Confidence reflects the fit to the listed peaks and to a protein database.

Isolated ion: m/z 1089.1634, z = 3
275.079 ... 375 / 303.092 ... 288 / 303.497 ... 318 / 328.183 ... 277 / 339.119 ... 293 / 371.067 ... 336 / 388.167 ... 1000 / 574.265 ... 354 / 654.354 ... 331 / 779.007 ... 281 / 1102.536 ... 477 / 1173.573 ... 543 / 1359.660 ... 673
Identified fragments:
  1102.536 y10
  1173.573 y11
  1359.660 y12
  275.079 b2
  388.167 b3
  574.265 b5
Top hit: C(+57.02)NIVSPGSTETDMQWSLWADENGAEQVIK, 0.60
Observed mass: 3264.468 Da

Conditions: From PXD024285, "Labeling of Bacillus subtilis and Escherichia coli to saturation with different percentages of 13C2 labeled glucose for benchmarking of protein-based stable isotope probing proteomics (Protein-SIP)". Species listed for the study: Escherichia coli and Bacillus subtilis subsp. subtilis 6051-HGW. Sample details: strain: ATCC 6051; material: cells; medium: Bacillus minimal medium with glucose; treatment: glucose-2-13C labeling; dose: 0% 13C2 glucose (natural abundance). Digestion: trypsin. Which instrument and fragmentation? Q Exactive Plus and HCD.